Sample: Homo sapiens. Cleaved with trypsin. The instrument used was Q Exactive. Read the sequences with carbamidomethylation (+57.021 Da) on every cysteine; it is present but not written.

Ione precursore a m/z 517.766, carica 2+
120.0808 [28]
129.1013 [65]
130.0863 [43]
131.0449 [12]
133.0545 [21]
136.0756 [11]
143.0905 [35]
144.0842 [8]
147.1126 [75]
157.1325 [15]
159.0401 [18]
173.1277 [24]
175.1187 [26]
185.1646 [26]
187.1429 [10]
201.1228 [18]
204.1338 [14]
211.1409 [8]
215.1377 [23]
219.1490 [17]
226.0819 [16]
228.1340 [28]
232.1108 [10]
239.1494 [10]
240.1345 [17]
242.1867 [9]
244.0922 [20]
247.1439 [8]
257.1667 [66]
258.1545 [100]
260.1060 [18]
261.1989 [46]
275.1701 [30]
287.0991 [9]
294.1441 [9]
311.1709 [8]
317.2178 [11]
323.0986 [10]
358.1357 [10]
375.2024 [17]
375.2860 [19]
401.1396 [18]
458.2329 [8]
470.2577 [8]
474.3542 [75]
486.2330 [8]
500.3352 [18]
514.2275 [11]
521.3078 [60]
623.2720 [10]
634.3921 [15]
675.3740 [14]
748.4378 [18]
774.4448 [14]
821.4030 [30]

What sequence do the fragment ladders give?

The neutral mass of the precursor (m/z 517.766, 2+) is 1033.517 Da.

Reading from the C-terminal end, the y series starts at water plus a proton (19.018):
y1 147.1126: +128.0948 = K
y2 275.1701: +128.0575 = Q
y4 521.3078: +246.1377 = a gap that may be F + V (this step gives no order)
y5 634.3921: +113.0843 = L/I
y6 748.4378: +114.0457 = N
Gap from the last y ion to MH+: 286.09 = a gap, left open

Series: b; read from: N-terminus; start: a proton (1.007):
b1 159.0401: +158.0328 = D with the terminal +43.01
b2 287.0991: +128.0590 = Q
b3 401.1396: +114.0405 = N
b4 514.2275: +113.0879 = L/I

These singly charged ions give only part of the sequence: [Carbamyl]-DQNL<246.1377>QK. Each L may be isoleucine.

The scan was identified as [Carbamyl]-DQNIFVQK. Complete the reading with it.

The gap of 246.1377 is FV, calculated 246.137.
Calculated mass 1033.519 Da; observed 1033.517 Da.

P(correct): 90%
Peak labels: imm(F) 120.0808, y1-H2O 129.1013, y1-NH3 130.0863, a1 131.0449, y1 147.1126, b1 159.0401, y2 275.1701, b2 287.0991, int NIF 375.2024, b3 401.1396, a4 486.2330, b4 514.2275, y4 521.3078, y5 634.3921, y6 748.4378